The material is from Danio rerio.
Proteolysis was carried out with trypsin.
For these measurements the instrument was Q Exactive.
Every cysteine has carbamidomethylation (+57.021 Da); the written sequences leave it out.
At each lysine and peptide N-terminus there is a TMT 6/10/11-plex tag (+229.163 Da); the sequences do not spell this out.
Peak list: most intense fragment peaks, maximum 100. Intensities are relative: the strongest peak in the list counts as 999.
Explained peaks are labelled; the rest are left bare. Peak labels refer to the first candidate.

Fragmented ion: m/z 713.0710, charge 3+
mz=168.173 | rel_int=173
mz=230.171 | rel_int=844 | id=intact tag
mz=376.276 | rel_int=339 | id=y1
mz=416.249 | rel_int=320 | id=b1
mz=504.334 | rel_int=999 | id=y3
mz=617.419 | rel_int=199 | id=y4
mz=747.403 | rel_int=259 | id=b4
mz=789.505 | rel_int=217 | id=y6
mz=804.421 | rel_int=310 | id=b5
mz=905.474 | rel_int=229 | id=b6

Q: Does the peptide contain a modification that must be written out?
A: Negative.

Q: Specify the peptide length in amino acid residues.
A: Length: 16 residues.

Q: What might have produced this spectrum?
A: WPYAGTTQTITALGAK
Confidence: very high
Also possible: n/a

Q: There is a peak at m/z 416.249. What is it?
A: Peak m/z 416.249 -> b1: the first residue (W), charge 1+.